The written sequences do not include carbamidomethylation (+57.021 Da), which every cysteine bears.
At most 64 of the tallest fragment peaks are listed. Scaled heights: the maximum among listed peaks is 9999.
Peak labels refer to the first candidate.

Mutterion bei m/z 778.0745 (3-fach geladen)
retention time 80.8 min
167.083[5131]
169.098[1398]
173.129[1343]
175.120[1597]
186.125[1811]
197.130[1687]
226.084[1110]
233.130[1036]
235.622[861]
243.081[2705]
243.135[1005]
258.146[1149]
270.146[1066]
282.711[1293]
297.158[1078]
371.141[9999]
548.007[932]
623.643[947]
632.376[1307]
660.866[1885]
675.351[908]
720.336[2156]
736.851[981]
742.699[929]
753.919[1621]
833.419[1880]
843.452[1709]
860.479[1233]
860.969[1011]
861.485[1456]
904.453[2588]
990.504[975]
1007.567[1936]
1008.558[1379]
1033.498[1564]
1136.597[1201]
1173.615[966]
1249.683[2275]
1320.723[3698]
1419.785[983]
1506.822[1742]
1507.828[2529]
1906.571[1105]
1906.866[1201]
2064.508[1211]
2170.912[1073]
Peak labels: 243.081 [b2], 243.135 [internal-LE], 371.141 [b3], 632.376 [y5], 660.866 [y11++], 753.919 [y13++], 843.452 [y7-NH3], 860.479 [y7], 1007.567 [y8], 1136.597 [y9], 1249.683 [y10], 1320.723 [y11], 1419.785 [y12], 1506.822 [y13], 1507.828 [y13 isotope]
Sequence: [Gln->pyro-Glu]-QMQLENVSVALEFLDRESIK - 0.99
Elemental formula: C102H166N26O34S | Theoretical neutral mass: 2331.1780 Da | Mass error: +10.1 ppm | Share of listed intensity explained: 45% | Backbone bonds with an ion: 10 of 19 | Measured neutral mass: 2331.202 Da | Order not shown by the fragments: Q1-M2, L4-V7, L14-D15, R16-K20
Another precursor seems to contribute: VASNPYTWFTMEALEETWR (3+, m/z 777.70): 175.120 [y1], 258.146 [b3], 720.336 [y5], 833.419 [y6], 904.453 [y7], 1033.498 [y8]

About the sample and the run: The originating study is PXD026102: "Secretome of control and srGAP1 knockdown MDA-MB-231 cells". Species sampled: Homo sapiens. The sample: strain: MDA-MB-231; material: conditioned medium (secretome); health: breast cancer; time: 48 h conditioning. Proteins were proteolysed with trypsin. The data come from Q Exactive HF.